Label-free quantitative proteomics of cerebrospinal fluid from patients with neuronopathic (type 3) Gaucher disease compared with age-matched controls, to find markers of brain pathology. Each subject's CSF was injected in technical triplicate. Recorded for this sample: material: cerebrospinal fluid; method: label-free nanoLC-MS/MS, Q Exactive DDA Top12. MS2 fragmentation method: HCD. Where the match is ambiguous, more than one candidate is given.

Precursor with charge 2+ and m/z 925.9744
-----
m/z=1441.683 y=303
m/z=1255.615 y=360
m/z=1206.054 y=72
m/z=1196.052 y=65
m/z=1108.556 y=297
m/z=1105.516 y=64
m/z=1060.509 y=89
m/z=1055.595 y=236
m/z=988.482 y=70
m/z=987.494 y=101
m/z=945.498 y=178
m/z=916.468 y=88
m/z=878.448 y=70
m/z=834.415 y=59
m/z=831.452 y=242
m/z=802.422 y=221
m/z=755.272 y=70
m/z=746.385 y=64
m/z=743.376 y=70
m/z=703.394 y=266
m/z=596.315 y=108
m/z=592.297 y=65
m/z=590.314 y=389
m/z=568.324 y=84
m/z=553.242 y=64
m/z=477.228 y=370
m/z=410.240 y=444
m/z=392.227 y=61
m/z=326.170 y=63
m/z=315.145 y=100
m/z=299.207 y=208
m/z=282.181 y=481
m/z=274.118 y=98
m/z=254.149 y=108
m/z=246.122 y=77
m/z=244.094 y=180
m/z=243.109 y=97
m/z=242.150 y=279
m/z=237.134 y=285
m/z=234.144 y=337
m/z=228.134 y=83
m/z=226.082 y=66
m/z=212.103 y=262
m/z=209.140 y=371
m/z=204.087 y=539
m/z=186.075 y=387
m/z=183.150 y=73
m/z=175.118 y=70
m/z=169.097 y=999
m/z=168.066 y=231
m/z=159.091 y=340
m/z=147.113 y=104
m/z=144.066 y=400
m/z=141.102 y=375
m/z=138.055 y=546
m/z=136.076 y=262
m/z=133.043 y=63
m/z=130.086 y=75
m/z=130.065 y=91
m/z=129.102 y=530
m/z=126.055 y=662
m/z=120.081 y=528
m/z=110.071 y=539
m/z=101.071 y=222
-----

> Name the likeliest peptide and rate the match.
PALQWFYNGAILNESK 99%

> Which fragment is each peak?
{"101.071": "Q immonium", "120.081": "F immonium", "129.102": "y1-18", "130.086": "y1-17", "136.076": "Y immonium", "141.102": "a2", "147.113": "y1", "159.091": "W immonium", "169.097": "b2", "226.082": "internal NE-18", "228.134": "internal LN", "234.144": "y2", "242.150": "internal LQ", "243.109": "internal NGA", "244.094": "internal NE", "282.181": "b3", "315.145": "internal QW", "392.227": "b4-18", "410.240": "b4", "477.228": "y4", "568.324": "a5", "590.314": "y5", "596.315": "b5", "703.394": "y6", "743.376": "b6", "831.452": "y8", "945.498": "y9", "1108.556": "y10", "1255.615": "y11", "1441.683": "y12"}

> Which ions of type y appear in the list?
y1, y2, y4, y5, y6, y8, y9, y10, y11 and y12.

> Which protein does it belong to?
BDNF/NT-3 growth factors receptor (NTRK2, Q16620), residues 313 to 328.